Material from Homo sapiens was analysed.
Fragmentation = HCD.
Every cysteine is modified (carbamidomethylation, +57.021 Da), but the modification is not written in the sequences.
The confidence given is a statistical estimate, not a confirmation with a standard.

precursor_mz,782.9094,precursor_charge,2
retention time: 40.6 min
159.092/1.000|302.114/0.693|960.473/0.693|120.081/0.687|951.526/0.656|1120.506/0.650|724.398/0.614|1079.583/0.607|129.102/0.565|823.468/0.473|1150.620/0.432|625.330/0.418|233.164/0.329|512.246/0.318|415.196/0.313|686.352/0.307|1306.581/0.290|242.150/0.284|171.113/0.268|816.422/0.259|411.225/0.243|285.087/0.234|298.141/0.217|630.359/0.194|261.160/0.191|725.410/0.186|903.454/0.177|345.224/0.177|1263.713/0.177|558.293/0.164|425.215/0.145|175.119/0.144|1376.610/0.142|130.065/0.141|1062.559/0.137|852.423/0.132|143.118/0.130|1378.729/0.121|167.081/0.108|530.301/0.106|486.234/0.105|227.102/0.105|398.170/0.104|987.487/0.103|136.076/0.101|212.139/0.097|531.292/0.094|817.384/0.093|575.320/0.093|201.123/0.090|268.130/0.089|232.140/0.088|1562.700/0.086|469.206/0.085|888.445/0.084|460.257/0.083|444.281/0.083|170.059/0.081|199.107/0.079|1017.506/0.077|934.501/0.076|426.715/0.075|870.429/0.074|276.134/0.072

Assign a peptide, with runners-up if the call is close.
WDLAQQVVLSSYR, probability 99%

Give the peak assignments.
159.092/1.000 Imm-W|302.114/0.693 b2|960.473/0.693 ?|120.081/0.687 ?|951.526/0.656 y8|1120.506/0.650 ?|724.398/0.614 y6|1079.583/0.607 y9|129.102/0.565 ?|823.468/0.473 y7|1150.620/0.432 y10|625.330/0.418 y5|233.164/0.329 ?|512.246/0.318 y4|415.196/0.313 b3|686.352/0.307 ?|1306.581/0.290 ?|242.150/0.284 ?|171.113/0.268 ?|816.422/0.259 ?|411.225/0.243 ?|285.087/0.234 ?|298.141/0.217 ?|630.359/0.194 ?|261.160/0.191 ?|725.410/0.186 ?|903.454/0.177 ?|345.224/0.177 ?|1263.713/0.177 y11|558.293/0.164 ?|425.215/0.145 y3|175.119/0.144 y1|1376.610/0.142 ?|130.065/0.141 ?|1062.559/0.137 y9-NH3|852.423/0.132 ?|143.118/0.130 ?|1378.729/0.121 y12|167.081/0.108 ?|530.301/0.106 ?|486.234/0.105 b4|227.102/0.105 ?|398.170/0.104 ?|987.487/0.103 ?|136.076/0.101 Imm-Y|212.139/0.097 ?|531.292/0.094 y9-H2O++|817.384/0.093 ?|575.320/0.093 ?|201.123/0.090 int LS|268.130/0.089 ?|232.140/0.088 ?|1562.700/0.086 ?|469.206/0.085 ?|888.445/0.084 ?|460.257/0.083 ?|444.281/0.083 ?|170.059/0.081 ?|199.107/0.079 ?|1017.506/0.077 ?|934.501/0.076 y8-NH3|426.715/0.075 ?|870.429/0.074 ?|276.134/0.072 ?

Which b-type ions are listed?
b2, b3 and b4.

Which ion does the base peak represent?
Assignment for m/z 159.092: Imm-W, i.e. the immonium ion of tryptophan.

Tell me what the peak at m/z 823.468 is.
m/z 823.468 is labelled y7, which refers to the last 7 residues (VVLSSYR), charge 1+.

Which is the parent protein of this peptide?
Methylosome protein WDR77 (WDR77, Q9BQA1), residues 152 to 164.